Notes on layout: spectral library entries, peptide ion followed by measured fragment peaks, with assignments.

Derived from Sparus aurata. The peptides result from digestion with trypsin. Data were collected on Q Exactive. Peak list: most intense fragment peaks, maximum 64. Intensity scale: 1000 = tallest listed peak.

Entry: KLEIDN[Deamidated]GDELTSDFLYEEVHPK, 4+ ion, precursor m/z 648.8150
(185.1273;181)
(187.1430;238)
(197.1274;226)
(199.1795;380)
(201.1222;469)
(215.1381;379)
(221.1019;184)
(227.1744;307)
(228.1329;138)
(229.1168;175)
(231.1115;200)
(233.1634;178)
(235.1062;163)
(243.1326;218)
(244.1642;568) <y2>
(245.0751;150)
(246.1796;132)
(249.0966;389)
(249.1220;187)
(249.1584;134)
(267.1070;442)
(286.1016;157) <int(TSD-H2O)>
(304.1118;273) <int(TSD)>
(311.1701;140)
(314.2056;164)
(320.1344;275)
(338.1438;363)
(350.1325;198) <int(SDF)>
(371.2270;198) <b3>
(381.2226;264) <y3>
(433.2166;220)
(451.2255;223) <y7(2+)>
(495.2195;137) <int(EEVH)>
(585.3542;178)
(599.3375;304) <b5>
(609.3323;264) <y5>
(632.3550;168)
(640.8677;339)
(658.2764;216)
(678.4143;289)
(687.3375;319)
(732.8518;263) <y12(2+)>
(735.4354;404)
(738.3735;479) <y6>
(748.3671;360)
(767.3974;163)
(793.4677;225)
(794.3886;213)
(804.8898;263)
(821.4247;153)
(848.5172;392)
(857.9537;217)
(858.4413;265)
(886.4125;409) <b8>
(895.4410;178)
(901.4358;1000) <y7>
(959.4927;133)
(961.6020;490)
(1014.5244;461) <y8>
(1015.4432;487) <b9>
(1021.5731;169)
(1032.6395;755)
(1150.6104;137)
(1161.5908;190) <y9>
Conf.: 95%

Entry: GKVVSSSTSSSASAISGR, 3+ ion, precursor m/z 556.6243
(116.0710;51)
(129.0663;104)
(129.1026;555)
(130.0866;70)
(131.0818;115) <int(SA-CO)>
(136.0760;106)
(141.1023;67)
(147.0768;51) <int(SS-CO)>
(147.1130;140)
(157.0609;51) <int(SS-H2O)>
(158.0929;80) <y1-NH3>
(159.0768;110) <int(SA)>
(169.0975;134) <b2-NH3>
(169.1339;111)
(173.0925;56)
(175.0719;69) <int(SS)>
(175.1193;204) <y1>
(183.1131;52)
(183.1498;64)
(186.1239;171) <b2>
(189.0876;47) <int(ST)>
(199.1445;61) <int(VV)>
(212.1036;62)
(226.0826;53)
(227.1032;81)
(232.1409;92) <y2>
(240.1342;59) <int(ISG-H2O)>
(244.0933;54)
(244.1661;99)
(258.1451;72) <int(ISG)>
(267.1821;82) <b3-H2O>
(272.1721;158)
(285.1929;80) <b3>
(302.1468;143) <y3-NH3>
(315.1295;58)
(319.1729;381) <y3>
(327.1309;59)
(328.6760;84)
(341.1825;52)
(355.1978;88)
(384.2614;144) <b4>
(411.2246;52)
(424.2200;57)
(432.2574;527) <y4>
(470.2086;55)
(488.2191;138)
(503.2943;400) <y5>
(558.3284;58) <b6>
(564.2571;50)
(572.3153;53) <y6-H2O>
(572.7717;66)
(590.3270;1000) <y6>
(598.3581;84)
(645.3608;47) <b7>
(661.3641;334) <y7>
(685.3892;62)
(730.3884;47) <y8-H2O>
(748.3962;236) <y8>
(756.4313;71)
(799.4086;53)
(835.4297;145) <y9>
(902.4608;51) <b10-H2O>
(922.4573;66) <y10>
(986.5180;168)
Conf.: 99%